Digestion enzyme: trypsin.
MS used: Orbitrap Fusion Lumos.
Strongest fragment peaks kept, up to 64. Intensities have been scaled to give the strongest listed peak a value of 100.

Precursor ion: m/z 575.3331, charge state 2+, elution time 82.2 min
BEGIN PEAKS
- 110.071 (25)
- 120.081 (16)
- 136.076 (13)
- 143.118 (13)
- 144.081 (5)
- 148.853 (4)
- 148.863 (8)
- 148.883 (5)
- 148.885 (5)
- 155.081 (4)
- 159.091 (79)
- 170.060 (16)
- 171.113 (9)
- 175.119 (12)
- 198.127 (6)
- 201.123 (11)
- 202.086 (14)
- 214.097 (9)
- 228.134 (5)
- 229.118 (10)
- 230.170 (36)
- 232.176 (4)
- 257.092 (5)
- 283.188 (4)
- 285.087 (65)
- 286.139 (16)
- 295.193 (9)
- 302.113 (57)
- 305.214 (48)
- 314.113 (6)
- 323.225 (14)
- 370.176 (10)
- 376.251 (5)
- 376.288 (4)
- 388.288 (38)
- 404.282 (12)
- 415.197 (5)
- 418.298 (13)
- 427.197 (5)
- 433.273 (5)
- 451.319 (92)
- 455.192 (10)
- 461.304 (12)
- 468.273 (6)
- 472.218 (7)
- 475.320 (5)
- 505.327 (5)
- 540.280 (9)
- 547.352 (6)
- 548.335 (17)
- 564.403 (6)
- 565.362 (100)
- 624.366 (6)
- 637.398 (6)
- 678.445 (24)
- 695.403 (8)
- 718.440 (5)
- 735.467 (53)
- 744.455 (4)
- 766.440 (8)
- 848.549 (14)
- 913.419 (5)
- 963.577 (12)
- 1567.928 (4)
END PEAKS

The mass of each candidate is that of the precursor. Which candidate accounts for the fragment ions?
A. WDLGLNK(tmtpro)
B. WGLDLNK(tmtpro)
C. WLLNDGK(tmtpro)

Answer A: WDLGLNK(tmtpro). The number of matched b and y ions is 9 for A, 5 for B and 2 for C.

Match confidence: 0.99
Marked peaks: 565.362 (y2), 451.319 (y1), 159.091 (W immonium), 302.113 (b2), 735.467 (y4), 305.214 (cleaved tag), 678.445 (y3), 548.335 (y2-NH3), 286.139 (int(DLG)), 848.549 (y5), 143.118 (int(LG-CO)), 963.577 (y6), 201.123 (int(DL-CO)), 229.118 (int(DL)), 171.113 (int(LG)), 472.218 (b4), 547.352 (y2-H2O), 718.440 (y4-NH3), 415.197 (b3), 228.134 (int(LN))